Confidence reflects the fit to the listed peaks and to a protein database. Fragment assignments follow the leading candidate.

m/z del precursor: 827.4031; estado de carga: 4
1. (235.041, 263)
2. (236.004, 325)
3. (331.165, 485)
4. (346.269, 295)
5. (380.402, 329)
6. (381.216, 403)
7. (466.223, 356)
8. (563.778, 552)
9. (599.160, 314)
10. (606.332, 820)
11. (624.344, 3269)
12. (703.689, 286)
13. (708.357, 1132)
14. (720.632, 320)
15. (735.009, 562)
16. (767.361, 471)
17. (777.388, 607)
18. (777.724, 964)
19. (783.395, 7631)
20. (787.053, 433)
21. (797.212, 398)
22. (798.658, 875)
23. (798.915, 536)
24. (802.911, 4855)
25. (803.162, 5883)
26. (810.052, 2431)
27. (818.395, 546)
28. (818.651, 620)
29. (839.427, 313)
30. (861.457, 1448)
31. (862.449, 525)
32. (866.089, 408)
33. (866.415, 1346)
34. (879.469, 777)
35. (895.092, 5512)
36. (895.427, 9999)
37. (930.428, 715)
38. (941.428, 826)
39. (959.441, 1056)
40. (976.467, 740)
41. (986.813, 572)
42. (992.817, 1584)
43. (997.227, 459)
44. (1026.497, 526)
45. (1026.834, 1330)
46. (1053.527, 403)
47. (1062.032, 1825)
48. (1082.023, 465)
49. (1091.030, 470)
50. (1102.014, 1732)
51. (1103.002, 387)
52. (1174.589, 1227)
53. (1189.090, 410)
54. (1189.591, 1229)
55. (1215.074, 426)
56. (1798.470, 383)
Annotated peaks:
  331.165 b3
  381.216 y3
  563.778 y10^2
  606.332 b6-18
  624.344 b6
  708.357 y19^3
  767.361 y7
  783.395 y21^3
  802.911 parent-98^4
  803.162 parent-98^4+i
  839.427 y23^3
  861.457 b9-98
  895.092 y24^3
  895.427 y24^3+i
  930.428 y8
  941.428 b9-18
  959.441 b9
  992.817 y27^3
  1026.497 y28^3
  1026.834 y28^3+i
  1053.527 y19-17^2
  1062.032 y19^2
  1082.023 b20-18^2
  1091.030 b20^2
  1174.589 y21^2
  1189.090 b22^2
Putative peptide: TQTPPVS[Phospho]PAPQPTEERLPSSPVYEDAASFK (strong)
Chemical formula: C143H221N36O52P | Calculated monoisotopic mass: 3305.5493 Da | Share of listed intensity explained: 73% | From protein: Src substrate cortactin (CTTN, Q14247) | Location: 399-428 | Species: Homo sapiens | Observed mass: 3305.583 Da | Residues whose order the peaks leave open: T1-Q2, P4-V6, P8-A9, P10-Q11, P12-S20, P21-V22, E24-A27, S28-K30

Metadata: Taxon: Homo sapiens. Experimental condition: strain: HEK293F; material: purified mGlu3-beta-arrestin1-scFv30 protein complex; genotype: co-expression of FLAG-mGlu3, beta-arrestin1-scFv30 and GRK2; medium: SMM293-TII expression medium; time: 48 h post-transfection; extract: Fe-NTA phosphopeptide enrichment of tryptic digest. Proteolytic enzyme: trypsin. Data were collected with CID fragmentation on Orbitrap Fusion.